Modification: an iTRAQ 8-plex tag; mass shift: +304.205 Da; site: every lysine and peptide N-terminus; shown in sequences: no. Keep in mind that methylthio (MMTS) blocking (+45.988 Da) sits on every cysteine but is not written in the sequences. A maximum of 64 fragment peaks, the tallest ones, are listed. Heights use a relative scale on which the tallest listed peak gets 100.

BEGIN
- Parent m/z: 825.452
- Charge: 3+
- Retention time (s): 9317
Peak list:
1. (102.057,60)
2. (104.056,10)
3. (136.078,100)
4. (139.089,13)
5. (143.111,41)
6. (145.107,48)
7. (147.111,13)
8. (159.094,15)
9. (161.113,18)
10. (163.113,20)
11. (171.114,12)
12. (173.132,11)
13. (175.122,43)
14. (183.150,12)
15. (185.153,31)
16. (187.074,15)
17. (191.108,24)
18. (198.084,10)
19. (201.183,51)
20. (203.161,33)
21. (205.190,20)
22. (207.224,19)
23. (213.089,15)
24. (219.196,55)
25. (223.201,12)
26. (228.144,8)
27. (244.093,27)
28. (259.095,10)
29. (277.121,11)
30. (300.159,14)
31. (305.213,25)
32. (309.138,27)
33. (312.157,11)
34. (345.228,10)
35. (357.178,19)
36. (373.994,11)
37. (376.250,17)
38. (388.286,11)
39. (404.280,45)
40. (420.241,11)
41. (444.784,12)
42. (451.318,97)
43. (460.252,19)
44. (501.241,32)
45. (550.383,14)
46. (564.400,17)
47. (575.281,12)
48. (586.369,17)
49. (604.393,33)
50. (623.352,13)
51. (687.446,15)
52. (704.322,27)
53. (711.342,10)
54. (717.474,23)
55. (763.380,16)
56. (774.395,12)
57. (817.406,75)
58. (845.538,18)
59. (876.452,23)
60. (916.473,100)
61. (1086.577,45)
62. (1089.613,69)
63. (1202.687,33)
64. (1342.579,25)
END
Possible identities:
1. VSILQDELGEGIVIEDDVAR, 0.50
2. VSILQDEIGEGIVIEDDVAR, 0.50
The I/L forms fit the peaks equally well.
Precursor neutral mass: 2473.334 Da
Assignments, taking the likeliest candidate: y1 at 175.122, y2-H2O at 228.144, internal GEG at 244.093, whole tag at 305.213, y3 at 345.228, internal LQD at 357.178, b1 at 404.280, y4 at 460.252, y5 at 575.281, b3 at 604.393, y6 at 704.322, b4 at 717.474, y7 at 817.406, b5 at 845.538, y8 at 916.473, y10 at 1086.577, b7 at 1089.613, b8 at 1202.687

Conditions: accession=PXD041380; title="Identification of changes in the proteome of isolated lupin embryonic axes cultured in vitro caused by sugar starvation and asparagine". Species in the dataset: Lupinus albus and Lupinus mutabilis. Conditions of this sample: material: embryonic axes; time: 96 h in vitro culture; medium: Heller medium. Digestion: trypsin. Measured on Q Exactive.